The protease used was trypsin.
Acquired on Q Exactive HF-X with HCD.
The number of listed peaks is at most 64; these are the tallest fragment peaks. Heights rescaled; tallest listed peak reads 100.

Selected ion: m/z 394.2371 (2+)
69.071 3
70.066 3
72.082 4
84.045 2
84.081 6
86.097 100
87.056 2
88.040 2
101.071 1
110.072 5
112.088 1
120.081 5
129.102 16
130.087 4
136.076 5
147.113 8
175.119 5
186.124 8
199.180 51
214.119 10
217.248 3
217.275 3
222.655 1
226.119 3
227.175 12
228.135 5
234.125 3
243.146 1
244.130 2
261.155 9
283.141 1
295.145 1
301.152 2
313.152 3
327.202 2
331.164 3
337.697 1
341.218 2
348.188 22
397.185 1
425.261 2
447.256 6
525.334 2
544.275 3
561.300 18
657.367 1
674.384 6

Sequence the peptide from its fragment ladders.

Taking the precursor at m/z 394.2371 with its charge of 2+, we get a neutral mass of 786.460 Da.

In the y series, reading runs from the C-terminus and begins at water plus a proton (19.018):
y1 147.113: +128.095 = K
y2 261.155: +114.042 = N
y3 348.188: +87.033 = S
y4 447.256: +99.068 = V
y5 561.300: +114.044 = N
y6 674.384: +113.084 = L/I
MH+ exceeds the last y ion by 113.08, corresponding to L/I

b series, read from the N-terminus, beginning at a proton (1.007):
b2 227.175: +226.168 = possibly L/I + L/I
b3 341.218: +114.043 = N

Peptide: ILNVSNK | calculated mass: 786.460 Da. The mass differences alone cannot distinguish L from I.

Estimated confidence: 0.99
Interpreted peaks: {"72.082": "V immonium", "84.081": "K-NH3 immonium", "86.097": "L/I immonium", "87.056": "N immonium", "129.102": "y1-H2O", "130.087": "y1-NH3", "147.113": "y1", "186.124": "int. NV-CO", "199.180": "a2", "214.119": "int. NV", "227.175": "b2", "228.135": "int. LN", "243.146": "y2-H2O", "244.130": "y2-NH3", "261.155": "y2", "283.141": "int. NVS-H2O", "301.152": "int. NVS", "327.202": "int. LNV", "331.164": "y3-NH3", "337.697": "y6 2+", "341.218": "b3", "348.188": "y3", "447.256": "y4", "544.275": "y5-NH3", "561.300": "y5", "674.384": "y6"}